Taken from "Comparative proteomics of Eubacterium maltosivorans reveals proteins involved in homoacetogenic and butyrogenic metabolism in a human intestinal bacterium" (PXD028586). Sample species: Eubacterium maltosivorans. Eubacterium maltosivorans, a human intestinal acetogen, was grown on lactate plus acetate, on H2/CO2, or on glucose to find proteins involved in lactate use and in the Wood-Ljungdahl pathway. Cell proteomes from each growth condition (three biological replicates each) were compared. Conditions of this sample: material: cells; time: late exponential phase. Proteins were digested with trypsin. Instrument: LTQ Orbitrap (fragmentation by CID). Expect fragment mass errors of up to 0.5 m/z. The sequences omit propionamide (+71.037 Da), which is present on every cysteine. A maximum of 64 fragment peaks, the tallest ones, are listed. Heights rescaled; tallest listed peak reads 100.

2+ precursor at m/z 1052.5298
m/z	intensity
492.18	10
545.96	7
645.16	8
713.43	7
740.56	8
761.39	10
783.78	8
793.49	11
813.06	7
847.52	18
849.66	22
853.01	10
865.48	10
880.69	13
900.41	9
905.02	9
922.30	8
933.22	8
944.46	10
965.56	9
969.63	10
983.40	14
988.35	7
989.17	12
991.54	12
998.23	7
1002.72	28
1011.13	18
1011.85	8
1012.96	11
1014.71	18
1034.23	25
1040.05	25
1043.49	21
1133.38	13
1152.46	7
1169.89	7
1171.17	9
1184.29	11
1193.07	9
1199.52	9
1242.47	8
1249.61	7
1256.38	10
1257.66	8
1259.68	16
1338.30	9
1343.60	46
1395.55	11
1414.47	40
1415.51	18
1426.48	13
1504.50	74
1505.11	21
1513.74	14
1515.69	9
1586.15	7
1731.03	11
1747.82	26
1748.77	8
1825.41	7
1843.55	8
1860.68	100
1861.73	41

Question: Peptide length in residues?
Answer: It has 20 residues.

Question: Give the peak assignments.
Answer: y8 = 983.40, y11 = 1256.38, y12 = 1343.60, y13 = 1414.47, y14 = 1513.74, y16^2 = 849.66, b8 = 761.39, b13 = 1249.61, b17 = 1747.82, b18 = 1860.68, y10-NH3 = 1152.46, b11-H2O = 988.35, a5 = 492.18, precursor-H2O^2 = 1043.49, y13 isotope = 1415.51, b17 isotope = 1748.77, b18 isotope = 1861.73

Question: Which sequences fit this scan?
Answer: YGDALAVASSADKTFSYIPK (0.99)

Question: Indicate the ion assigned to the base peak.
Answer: m/z: 1860.68 | Ion: b18 | Description: the first 18 residues (YGDALAVASSADKTFSYI), charge 1+

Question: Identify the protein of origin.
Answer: Phosphoserine aminotransferase (serC, A0A4P9CB50), residues 113 to 132.

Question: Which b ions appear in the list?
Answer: b8, b13, b17 and b18.

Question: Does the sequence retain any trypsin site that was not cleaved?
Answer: 1 missed: after K13.